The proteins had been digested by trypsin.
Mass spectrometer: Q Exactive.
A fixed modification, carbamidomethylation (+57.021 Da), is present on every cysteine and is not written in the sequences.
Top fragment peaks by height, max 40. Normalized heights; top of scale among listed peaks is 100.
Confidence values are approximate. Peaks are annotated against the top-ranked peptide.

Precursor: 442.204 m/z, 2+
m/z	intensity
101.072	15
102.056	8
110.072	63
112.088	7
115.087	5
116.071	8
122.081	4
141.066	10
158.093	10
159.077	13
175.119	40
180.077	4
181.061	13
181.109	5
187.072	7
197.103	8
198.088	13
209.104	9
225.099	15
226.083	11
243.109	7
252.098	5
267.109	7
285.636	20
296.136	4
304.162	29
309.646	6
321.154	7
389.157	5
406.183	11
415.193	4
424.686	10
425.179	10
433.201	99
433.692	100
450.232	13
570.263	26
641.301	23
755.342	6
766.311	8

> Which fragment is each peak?
101.07: a1 | 102.06: Imm-E | 110.07: Imm-H | 112.09: Imm-R-NH3 | 158.09: y1-NH3 | 175.12: y1 | 181.11: int AH-CO | 209.10: int AH | 225.10: b2-H2O | 226.08: b2-NH3 | 243.11: b2 | 267.11: int HE | 285.64: y4(2+) | 296.14: b3-H2O | 304.16: y2 | 321.15: y5(2+) | 415.19: y3-H2O | 433.20: y3 | 433.69: p-NH3(2+) | 570.26: y4 | 641.30: y5 | 755.34: y6

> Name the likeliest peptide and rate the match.
  QNAHEER 99%

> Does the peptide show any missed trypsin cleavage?
Count: 0.